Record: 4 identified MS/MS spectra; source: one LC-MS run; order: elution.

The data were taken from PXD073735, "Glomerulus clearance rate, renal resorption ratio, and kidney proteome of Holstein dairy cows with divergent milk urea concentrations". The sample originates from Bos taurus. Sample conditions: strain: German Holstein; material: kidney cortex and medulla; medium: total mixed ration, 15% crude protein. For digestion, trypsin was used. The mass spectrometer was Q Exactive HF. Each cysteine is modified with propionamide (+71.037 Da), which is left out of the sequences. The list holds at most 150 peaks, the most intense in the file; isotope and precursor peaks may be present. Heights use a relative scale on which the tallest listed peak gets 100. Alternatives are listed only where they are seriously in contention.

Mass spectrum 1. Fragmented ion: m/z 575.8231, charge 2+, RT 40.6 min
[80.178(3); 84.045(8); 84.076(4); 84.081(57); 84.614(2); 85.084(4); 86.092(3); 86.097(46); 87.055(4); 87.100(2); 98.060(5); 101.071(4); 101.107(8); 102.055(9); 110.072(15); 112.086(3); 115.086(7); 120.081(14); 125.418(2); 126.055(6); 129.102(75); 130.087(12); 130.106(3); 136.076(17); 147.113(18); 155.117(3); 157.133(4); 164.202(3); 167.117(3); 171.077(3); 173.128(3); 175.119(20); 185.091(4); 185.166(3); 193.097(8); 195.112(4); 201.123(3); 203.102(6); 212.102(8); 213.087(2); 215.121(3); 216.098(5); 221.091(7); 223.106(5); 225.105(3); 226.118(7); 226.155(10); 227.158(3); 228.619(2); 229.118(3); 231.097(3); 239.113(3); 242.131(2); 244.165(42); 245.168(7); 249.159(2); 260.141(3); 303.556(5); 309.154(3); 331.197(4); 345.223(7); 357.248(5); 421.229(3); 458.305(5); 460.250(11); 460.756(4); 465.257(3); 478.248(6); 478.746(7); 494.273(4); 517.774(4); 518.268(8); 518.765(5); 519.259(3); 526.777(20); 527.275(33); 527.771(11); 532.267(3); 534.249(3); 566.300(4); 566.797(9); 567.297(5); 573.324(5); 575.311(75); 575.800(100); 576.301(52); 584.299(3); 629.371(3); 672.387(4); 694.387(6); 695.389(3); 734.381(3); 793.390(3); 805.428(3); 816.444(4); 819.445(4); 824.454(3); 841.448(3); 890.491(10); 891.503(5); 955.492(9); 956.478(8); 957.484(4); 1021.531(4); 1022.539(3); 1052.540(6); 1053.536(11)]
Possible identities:
#1 KMAFVSELPK selected as M+1 | 99%
Chemical formula: C53H88N12O14S
Neutral mass: 1149.632 Da (M+1 peak)
Annotation: y1-H2O = 129.10, Imm-K-NH3 = 84.08, Imm-L/I = 86.10, y2 = 244.17, y1 = 147.11, Imm-F = 120.08, y1-NH3 = 130.09, y8 = 890.49, y2-H2O = 226.16, prec-NH3++ = 566.80, Imm-E = 102.06, Imm-E-H2O = 84.05, a1 = 101.11, y2 M+1 = 245.17, b4 = 478.25, y3 = 357.25, prec-NH3++ M+1 = 567.30, y5 = 573.32, y9 = 1021.53, y6 = 672.39, y7 = 819.45, Imm-K-NH3 M+1 = 85.08, y1-H2O M+1 = 130.11, y9 M+1 = 1022.54, b2 = 260.14, y2-H2O M+1 = 227.16, b7 = 793.39, b2-H2O = 242.13, Imm-L/I M+1 = 87.10

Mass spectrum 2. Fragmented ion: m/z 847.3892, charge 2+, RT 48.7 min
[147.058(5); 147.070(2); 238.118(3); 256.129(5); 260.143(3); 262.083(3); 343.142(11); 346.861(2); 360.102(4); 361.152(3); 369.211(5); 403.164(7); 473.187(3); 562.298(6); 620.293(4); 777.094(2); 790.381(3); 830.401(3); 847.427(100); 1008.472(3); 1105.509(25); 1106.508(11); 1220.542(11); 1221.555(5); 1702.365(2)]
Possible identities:
#1 VSCIDPSMGLSEEQK | 90%
Chemical formula: C69H116N18O27S2
Neutral mass: 1692.764 Da
Peptide ends: one end was not made by the enzyme
Annotation: y10 = 1105.51, b3-H2O = 343.14, y10 M+1 = 1106.51, y11 = 1220.54, CID internal = 403.16, y11 M+1 = 1221.56, y5 = 620.29, b3 = 361.15, y9 = 1008.47, y7 = 790.38, SC internal = 262.08

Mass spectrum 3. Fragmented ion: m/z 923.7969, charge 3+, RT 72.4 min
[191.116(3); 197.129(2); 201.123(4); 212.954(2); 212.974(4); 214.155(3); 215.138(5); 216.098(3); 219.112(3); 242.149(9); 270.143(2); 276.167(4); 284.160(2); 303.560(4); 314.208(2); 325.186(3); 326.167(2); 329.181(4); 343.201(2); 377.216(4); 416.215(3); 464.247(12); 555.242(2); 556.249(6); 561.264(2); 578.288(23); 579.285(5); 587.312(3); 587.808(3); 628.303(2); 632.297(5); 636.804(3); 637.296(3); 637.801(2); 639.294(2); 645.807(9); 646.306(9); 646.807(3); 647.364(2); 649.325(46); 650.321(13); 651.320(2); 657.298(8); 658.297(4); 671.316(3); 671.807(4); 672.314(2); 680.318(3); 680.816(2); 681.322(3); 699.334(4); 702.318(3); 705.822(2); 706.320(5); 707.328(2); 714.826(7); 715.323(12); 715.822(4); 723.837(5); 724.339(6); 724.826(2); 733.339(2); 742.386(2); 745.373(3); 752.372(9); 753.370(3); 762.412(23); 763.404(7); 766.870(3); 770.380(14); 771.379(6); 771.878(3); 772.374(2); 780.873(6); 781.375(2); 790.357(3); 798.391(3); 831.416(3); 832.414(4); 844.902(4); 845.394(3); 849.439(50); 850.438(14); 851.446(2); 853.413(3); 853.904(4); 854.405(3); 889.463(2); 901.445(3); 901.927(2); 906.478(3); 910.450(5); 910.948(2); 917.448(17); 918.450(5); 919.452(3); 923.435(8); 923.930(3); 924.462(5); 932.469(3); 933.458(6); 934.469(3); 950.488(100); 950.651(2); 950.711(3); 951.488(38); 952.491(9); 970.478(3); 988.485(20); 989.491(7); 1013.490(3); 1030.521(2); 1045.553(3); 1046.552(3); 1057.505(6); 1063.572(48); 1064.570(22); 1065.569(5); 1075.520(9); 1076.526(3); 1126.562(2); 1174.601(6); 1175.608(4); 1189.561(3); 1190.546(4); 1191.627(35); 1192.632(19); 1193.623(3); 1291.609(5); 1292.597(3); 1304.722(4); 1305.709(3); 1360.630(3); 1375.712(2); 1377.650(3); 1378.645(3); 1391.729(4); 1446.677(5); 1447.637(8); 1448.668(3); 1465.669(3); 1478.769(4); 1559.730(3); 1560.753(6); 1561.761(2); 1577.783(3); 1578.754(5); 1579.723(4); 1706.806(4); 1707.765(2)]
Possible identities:
#1 FAAEHTIFASN(deam)TSSLQITSLANSTTR | 95%
Chemical formula: C119H189N33O43
Neutral mass: 2768.369 Da
Annotation: y9 = 950.49, y8 = 849.44, y10 = 1063.57, y6 = 649.33, y9 M+1 = 951.49, y11 = 1191.63, y5 = 578.29, y7 = 762.41, y10 M+1 = 1064.57, b9 = 988.49, y11 M+1 = 1192.63, b8 = 917.45, b7 = 770.38, y8 M+1 = 850.44, y4 = 464.25, b10 = 1075.52, b7-H2O = 752.37, y9 M+2 = 952.49, LQ internal = 242.15, b6 = 657.30, b14-H2O = 1447.64, b9 M+1 = 989.49, b14-H2O++ = 724.34, b7 M+1 = 771.38, y11-NH3 = 1174.60, b5 = 556.25, b15-H2O++ = 780.87, y9-NH3 = 933.46, b15-H2O = 1560.75, b10-H2O = 1057.51, b12 = 1291.61, b8 M+1 = 918.45, b17++ = 910.45, y10 M+2 = 1065.57, y6-NH3 = 632.30, TI internal = 215.14, b15 = 1578.75, b6 M+1 = 658.30, y14 = 1478.77, SL internal = 201.12, y12 = 1304.72, y2 = 276.17, b16-H2O++ = 844.90, b16 = 1706.81, b11 = 1190.55, y3 = 377.22, SLQ internal = 329.18, y11-NH3 M+1 = 1175.61, b16++ = 853.90, y13 = 1391.73, y8-NH3 = 832.41, y9-H2O = 932.47, b13-H2O = 1360.63, b9-H2O = 970.48, b13 = 1378.65, LQ-CO internal = 214.16, y10-H2O = 1045.55, b14 = 1465.67, y8-H2O++ = 416.22, b12-H2O++ = 637.30, b16++ M+1 = 854.41, y11-H2O++ = 587.31, b10 M+1 = 1076.53, y9-NH3 M+1 = 934.47, b17-H2O++ = 901.45, b8 M+2 = 919.45, y10-H2O M+1 = 1046.55, b7-H2O M+1 = 753.37, y8-H2O = 831.42, a2 = 191.12, b2 = 219.11, y7-NH3 = 745.37, b6-H2O = 639.29, b12-H2O++ M+1 = 637.80, b15-H2O M+1 = 1561.76, b17++ M+1 = 910.95, a7 = 742.39, b15-H2O++ M+1 = 781.38, TI-H2O internal = 197.13, b17-NH3++ = 901.93, y8 M+2 = 851.45, b14-NH3++ = 724.83, b14++ = 733.34, y5-NH3 = 561.26

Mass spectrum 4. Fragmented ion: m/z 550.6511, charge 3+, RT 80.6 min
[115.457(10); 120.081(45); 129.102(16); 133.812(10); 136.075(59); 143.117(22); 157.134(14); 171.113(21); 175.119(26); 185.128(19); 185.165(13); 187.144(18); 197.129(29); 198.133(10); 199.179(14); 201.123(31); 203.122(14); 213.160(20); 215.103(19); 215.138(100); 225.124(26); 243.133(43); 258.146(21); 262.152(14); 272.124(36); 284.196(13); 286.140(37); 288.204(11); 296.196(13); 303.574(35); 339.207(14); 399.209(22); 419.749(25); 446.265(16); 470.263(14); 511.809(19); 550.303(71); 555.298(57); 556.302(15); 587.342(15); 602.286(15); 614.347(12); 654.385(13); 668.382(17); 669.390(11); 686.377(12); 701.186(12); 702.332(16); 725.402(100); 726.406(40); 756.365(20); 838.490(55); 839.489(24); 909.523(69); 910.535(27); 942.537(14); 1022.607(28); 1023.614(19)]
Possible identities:
#1 ELVDGILALGLGVHSR selected as M+1 | 99%
Chemical formula: C73H125N21O22
Neutral mass: 1648.931 Da (M+1 peak)
Annotation: a2 = 215.14, y7 = 725.40, y9 = 909.52, y5 = 555.30, y8 = 838.49, b2 = 243.13, y7 M+1 = 726.41, DGI internal = 286.14, VDG internal = 272.12, y10 = 1022.61, y1 = 175.12, b2-H2O = 225.12, y8++ = 419.75, y8 M+1 = 839.49, GI-CO internal = 143.12, y3 = 399.21, GI internal = 171.11, LV internal = 213.16, VD internal = 215.10, LA internal = 185.13, y10 M+1 = 1023.61, y10++ = 511.81, y6 = 668.38, y9-H2O++ = 446.27, y5 M+1 = 556.30, y2 = 262.15, LA-CO internal = 157.13, GIL internal = 284.20, LV-CO internal = 185.17, y6 M+1 = 669.39